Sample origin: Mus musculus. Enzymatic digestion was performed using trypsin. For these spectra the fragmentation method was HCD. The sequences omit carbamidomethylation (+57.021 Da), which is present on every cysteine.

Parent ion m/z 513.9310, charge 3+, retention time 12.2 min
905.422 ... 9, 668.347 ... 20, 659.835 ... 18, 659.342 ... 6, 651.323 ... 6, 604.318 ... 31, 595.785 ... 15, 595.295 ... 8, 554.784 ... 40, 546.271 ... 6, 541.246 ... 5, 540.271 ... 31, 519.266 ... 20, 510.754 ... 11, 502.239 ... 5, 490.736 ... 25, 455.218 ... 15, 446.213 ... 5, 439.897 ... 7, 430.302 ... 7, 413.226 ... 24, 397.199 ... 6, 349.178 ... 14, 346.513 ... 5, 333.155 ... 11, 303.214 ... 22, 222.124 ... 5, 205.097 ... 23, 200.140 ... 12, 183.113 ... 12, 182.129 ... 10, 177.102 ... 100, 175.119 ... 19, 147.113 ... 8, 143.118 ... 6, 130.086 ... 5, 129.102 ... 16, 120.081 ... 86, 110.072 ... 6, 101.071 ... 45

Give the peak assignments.
y1 +K (147.11) | y2 +R (303.21) | y6^2+ (413.23) | y8^2+ +PD (519.27) | y9^2+ +A (554.78) | y10^2+ +V (604.32) | y11^2+ +Q (668.35) | b2 +GF (205.10) | b3 +Q (333.16) | y1-H2O (129.10) | y1-NH3 (130.09) | y8-NH3^2+ (510.75) | y9-NH3^2+ (546.27) | y11-H2O^2+ (659.34) | y11-NH3^2+ (659.84) | a2 (177.10) | Q immonium (101.07) | H immonium (110.07) | F immonium (120.08)

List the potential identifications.
GFQVAPDRHNDRK (99%)

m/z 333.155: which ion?
Peak at m/z 333.155, assigned b3: the first 3 residues (GFQ), charge 1+.

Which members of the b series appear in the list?
b2 and b3.

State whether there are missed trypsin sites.
Count: 2. Location: after R8 and R12.